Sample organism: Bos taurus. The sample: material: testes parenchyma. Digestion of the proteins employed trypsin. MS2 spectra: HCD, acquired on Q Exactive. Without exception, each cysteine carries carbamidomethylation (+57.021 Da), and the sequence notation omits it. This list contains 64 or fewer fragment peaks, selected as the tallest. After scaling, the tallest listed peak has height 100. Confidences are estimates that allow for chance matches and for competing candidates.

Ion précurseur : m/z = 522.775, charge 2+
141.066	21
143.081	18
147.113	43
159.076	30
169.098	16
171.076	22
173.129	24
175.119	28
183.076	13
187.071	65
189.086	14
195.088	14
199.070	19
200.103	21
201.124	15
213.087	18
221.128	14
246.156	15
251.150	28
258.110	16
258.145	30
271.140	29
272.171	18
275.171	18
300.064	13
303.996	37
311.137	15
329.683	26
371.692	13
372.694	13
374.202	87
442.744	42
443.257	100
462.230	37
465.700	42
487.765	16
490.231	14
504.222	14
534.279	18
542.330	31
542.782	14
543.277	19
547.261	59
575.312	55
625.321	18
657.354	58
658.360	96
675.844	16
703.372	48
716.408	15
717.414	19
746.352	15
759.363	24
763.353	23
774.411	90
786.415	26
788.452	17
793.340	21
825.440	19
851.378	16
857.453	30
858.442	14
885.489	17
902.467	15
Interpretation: AAQAQLSEAR [99%]
PTMs: none
Formula: C42H73N15O16
Monoisotopic mass: 1043.5360 Da
Explained intensity: 18%
Backbone bonds with an ion: 7 of 9
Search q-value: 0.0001
Order not fixed by the main ion series: S7-E8
Assigned peaks: b2 = 143.081; y1 = 175.119; y2 = 246.156; b3 = 271.140; y4 = 462.230; y5 = 575.312; y6 = 703.372; y7 = 774.411; y8 = 902.467